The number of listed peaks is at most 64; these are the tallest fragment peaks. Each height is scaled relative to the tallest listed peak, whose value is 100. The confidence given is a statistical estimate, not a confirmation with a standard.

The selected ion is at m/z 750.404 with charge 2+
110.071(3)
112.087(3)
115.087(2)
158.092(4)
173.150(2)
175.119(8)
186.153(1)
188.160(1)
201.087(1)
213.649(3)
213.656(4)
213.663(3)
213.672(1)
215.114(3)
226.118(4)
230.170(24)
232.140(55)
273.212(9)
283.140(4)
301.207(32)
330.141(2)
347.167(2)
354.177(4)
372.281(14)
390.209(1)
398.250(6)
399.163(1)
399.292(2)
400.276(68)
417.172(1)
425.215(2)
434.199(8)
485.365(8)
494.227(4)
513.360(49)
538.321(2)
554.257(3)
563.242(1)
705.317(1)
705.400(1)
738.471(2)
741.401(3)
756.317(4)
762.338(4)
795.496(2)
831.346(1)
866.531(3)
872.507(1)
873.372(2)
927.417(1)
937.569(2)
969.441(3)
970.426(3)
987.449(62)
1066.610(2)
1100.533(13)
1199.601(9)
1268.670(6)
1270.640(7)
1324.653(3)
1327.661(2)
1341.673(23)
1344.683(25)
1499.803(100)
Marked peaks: 112.09 (immonium R-NH3) | 158.09 (y1-NH3) | 175.12 (y1) | 201.09 (int(AE)) | 215.11 (y2-NH3) | 226.12 (int(PQ)) | 230.17 (cleaved tag) | 232.14 (y2) | 273.21 (a1) | 283.14 (int(PQG)) | 301.21 (b1) | 330.14 (y3-NH3) | 347.17 (y3) | 354.18 (int(PQGA)) | 372.28 (a2) | 400.28 (b2) | 417.17 (y4-NH3) | 425.22 (int(PQGAA)) | 434.20 (y4) | 485.37 (a3) | 494.23 (y10²⁺) | 513.36 (b3) | 554.26 (int(PQGAAE)) | 563.24 (y5) | 705.32 (y7) | 738.47 (b5) | 741.40 (p-H2O²⁺) | 762.34 (y8) | 795.50 (b6) | 866.53 (b7) | 873.37 (y9-NH3) | 937.57 (b8) | 969.44 (y10-H2O) | 970.43 (y10-NH3) | 987.45 (y10) | 1066.61 (b9) | 1100.53 (y11) | 1199.60 (y12) | 1268.67 (b11) | 1499.80 (p)
Sequence: (tmt)-AVIPQGAAESDGR [confident, 99%]
Mods: a TMT 6/10/11-plex tag on the N-terminus
Molecular formula: C60[13C]4H107N18[15N]O22
Matched intensity: 84%
Precursor neutral mass: 1498.793 Da

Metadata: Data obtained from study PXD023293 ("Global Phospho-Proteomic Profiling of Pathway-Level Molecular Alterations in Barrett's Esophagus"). The biological material was derived from Homo sapiens. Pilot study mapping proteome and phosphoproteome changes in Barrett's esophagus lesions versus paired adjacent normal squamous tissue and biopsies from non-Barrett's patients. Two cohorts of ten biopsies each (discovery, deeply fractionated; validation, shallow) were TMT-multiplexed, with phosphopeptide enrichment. Conditions of this sample: material: esophageal biopsy; multiplexed: Barrett's esophagus, paired adjacent normal and non-Barrett's control biopsies. Enzymatic digestion was performed using trypsin. Mass spectrometer used: Q Exactive HF-X. Charge deconvolution was applied to those fragments whose charge was readable.